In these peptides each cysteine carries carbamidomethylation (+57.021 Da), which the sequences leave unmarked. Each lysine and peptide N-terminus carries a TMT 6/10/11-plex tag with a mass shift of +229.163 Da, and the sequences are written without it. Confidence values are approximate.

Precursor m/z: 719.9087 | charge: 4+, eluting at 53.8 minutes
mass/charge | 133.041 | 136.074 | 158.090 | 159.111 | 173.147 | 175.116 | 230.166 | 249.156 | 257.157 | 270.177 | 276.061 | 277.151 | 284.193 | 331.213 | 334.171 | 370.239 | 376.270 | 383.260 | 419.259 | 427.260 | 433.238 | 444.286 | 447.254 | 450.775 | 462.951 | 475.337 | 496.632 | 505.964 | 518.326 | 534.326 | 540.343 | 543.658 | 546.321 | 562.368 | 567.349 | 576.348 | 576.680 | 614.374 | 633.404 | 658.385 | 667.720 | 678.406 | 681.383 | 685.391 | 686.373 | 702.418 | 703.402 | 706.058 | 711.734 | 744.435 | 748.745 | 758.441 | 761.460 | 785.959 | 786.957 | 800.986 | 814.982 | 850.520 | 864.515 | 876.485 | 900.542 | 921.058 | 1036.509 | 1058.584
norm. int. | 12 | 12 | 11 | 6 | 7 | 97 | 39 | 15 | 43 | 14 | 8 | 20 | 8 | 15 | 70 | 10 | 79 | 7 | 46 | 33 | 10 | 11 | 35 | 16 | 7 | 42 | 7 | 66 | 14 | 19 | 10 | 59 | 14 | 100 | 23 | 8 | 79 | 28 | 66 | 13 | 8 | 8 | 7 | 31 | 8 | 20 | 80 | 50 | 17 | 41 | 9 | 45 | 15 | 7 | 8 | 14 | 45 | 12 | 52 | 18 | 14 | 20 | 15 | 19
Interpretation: TPKDKEEIVICDQASVK
Match probability: 99%
Could also be: nothing close
Molecular formula: C115[13C]16H222N26[15N]4O38S
Precursor mass error: -15.4 ppm
Explained intensity: 56%
Cleavages seen: 13 of 16
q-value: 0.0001
From protein: Ubiquilin-4 (Ubqln4, Q99NB8)
Protein positions: 19-35
Taxon: Mus musculus
Precursor neutral mass: 2875.606 Da
Order not fixed by the main ion series: P2-D4, K5-E6
Ions assigned: 133.041 immonium C(cam) | 230.166 intact tag | 276.061 CD internal | 331.213 b1 | 376.270 y1 | 450.775 b4^2 | 462.951 b6^3 | 475.337 y2 | 505.964 b7^3 | 543.658 b8^3 | 562.368 y3 | 576.680 b9^3 | 614.374 b10^3 | 633.404 y4 | 667.720 b11^3 | 681.383 y10^2 | 706.058 b12^3 | 744.435 y5-17 | 748.745 b13^3 | 758.441 b7^2 | 761.460 y5 | 814.982 b8^2 | 864.515 b9^2 | 876.485 y6 | 900.542 b4 | 921.058 b10^2 | 1036.509 y7 | 1058.584 b12^2

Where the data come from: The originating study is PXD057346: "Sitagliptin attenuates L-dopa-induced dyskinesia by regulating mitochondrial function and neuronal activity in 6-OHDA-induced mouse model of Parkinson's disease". Sampled organism(s): Mus musculus. The sample: run type: fraction series; material: striatum; mixed conditions: vehicle + L-dopa and sitagliptin + L-dopa; fraction: fraction 01. Proteins were proteolysed with trypsin. Note that the data were acquired on Orbitrap Exploris 240 with HCD fragmentation.